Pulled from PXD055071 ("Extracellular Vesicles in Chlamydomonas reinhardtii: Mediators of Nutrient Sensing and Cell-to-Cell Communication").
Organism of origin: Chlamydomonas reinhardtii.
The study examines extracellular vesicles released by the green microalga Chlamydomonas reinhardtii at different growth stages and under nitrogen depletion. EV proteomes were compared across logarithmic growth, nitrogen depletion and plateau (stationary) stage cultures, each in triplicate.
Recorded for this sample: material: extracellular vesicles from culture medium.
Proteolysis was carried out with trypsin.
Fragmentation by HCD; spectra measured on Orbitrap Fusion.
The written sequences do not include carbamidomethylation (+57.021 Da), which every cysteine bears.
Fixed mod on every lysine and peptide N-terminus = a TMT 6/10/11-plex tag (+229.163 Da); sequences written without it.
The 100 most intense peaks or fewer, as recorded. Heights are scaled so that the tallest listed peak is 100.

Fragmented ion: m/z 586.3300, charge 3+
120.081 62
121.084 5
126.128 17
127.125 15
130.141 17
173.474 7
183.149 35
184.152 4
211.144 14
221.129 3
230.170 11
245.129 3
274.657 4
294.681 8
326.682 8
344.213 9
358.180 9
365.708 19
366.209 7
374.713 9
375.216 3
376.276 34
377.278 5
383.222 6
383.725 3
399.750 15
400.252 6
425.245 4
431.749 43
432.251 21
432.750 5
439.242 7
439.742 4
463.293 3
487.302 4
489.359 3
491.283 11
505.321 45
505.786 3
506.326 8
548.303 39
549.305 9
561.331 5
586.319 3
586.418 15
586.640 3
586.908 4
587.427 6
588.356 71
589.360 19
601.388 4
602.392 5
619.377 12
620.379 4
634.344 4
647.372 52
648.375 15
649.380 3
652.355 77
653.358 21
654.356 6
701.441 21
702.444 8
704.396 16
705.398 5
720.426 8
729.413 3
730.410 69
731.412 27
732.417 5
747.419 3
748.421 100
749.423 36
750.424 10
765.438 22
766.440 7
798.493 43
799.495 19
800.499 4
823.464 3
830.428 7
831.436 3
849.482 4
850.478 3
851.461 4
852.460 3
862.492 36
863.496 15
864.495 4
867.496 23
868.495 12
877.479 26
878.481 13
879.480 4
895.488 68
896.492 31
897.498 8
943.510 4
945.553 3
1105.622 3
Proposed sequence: NFGVTFPIM[Oxidation]EK (high)
Modifications: oxidation on M9 | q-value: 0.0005 | Protein's organism: Chlamydomonas reinhardtii | Precursor neutral mass: 1755.968 Da | Order taken from the database: none
Labelled peaks: 120.081 -> imm F, 121.084 -> imm F M+1, 126.128 -> reporter ion, 127.125 -> reporter ion, 130.141 -> reporter ion, 183.149 -> int PI-CO, 184.152 -> int PI-CO M+1, 211.144 -> int PI, 230.170 -> whole tag, 245.129 -> int FP, 294.681 -> y3-CH4SO^2, 326.682 -> y3^2, 344.213 -> b1, 358.180 -> int PIM[Oxidation], 374.713 -> y4-NH3^2, 375.216 -> y4-NH3^2 M+1, 376.276 -> y1, 377.278 -> y1 M+1, 383.222 -> y4^2, 383.725 -> y4^2 M+1, 399.750 -> y5-CH4SO^2, 400.252 -> y5-CH4SO^2 M+1, 431.749 -> y5^2, 432.251 -> y5^2 M+1, 432.750 -> y5^2 M+2, 491.283 -> b2, 505.321 -> y2, 506.326 -> y2 M+1, 548.303 -> b3, 549.305 -> b3 M+1, 588.356 -> y3-CH4SO, 589.360 -> y3-CH4SO M+1, 619.377 -> a4, 620.379 -> a4 M+1, 634.344 -> y3-H2O, 647.372 -> b4, 648.375 -> b4 M+1, 649.380 -> b4 M+2, 652.355 -> y3, 653.358 -> y3 M+1, 654.356 -> y3 M+2, 701.441 -> y4-CH4SO, 702.444 -> y4-CH4SO M+1, 720.426 -> a5, 730.410 -> b5-H2O, 731.412 -> b5-H2O M+1, 732.417 -> b5-H2O M+2, 748.421 -> b5, 749.423 -> b5 M+1, 750.424 -> b5 M+2, 765.438 -> y4, 766.440 -> y4 M+1, 798.493 -> y5-CH4SO, 799.495 -> y5-CH4SO M+1, 800.499 -> y5-CH4SO M+2, 862.492 -> y5, 863.496 -> y5 M+1, 864.495 -> y5 M+2, 867.496 -> a6, 868.495 -> a6 M+1, 877.479 -> b6-H2O, 878.481 -> b6-H2O M+1, 879.480 -> b6-H2O M+2, 895.488 -> b6, 896.492 -> b6 M+1, 897.498 -> b6 M+2, 1105.622 -> b8